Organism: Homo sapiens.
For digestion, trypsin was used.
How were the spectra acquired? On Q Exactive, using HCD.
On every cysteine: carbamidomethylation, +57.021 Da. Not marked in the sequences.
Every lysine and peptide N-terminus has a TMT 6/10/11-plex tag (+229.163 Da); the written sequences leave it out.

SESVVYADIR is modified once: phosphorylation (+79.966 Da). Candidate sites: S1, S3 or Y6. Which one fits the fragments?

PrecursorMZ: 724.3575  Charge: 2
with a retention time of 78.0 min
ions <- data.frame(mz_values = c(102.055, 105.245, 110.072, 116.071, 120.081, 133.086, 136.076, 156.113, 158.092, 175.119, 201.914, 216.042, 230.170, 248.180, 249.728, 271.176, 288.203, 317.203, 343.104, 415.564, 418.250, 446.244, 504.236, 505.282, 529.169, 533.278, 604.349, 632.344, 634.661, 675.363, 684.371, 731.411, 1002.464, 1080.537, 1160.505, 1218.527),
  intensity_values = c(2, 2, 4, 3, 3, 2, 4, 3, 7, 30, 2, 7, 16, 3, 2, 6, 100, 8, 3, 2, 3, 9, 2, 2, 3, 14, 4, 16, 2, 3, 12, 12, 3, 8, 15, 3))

The modification sits at Y6, so the peptide is SESVVY[+79.9663]ADIR. A modification at Y6 accounts for b3 at 533.278, b4 at 632.344 and b5 at 731.411, whereas one at S3 does not. Y6 fits b3 at 533.278, b4 at 632.344 and b5 at 731.411; the alternative, S1, fails to.

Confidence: confident
Marked peaks:
102.055 imm(E)
136.076 imm(Y)
158.092 y1-17
175.119 y1
216.042 imm(Y(ph))
230.170 tag ion
271.176 y2-17
288.203 y2
317.203 b1
343.104 internal VY[+79.9663]
418.250 a2
446.244 b2
505.282 a3
529.169 internal VY[+79.9663]AD
533.278 b3
604.349 a4
632.344 b4
675.363 precursor-98^2
731.411 b5
1002.464 y8
1160.505 b8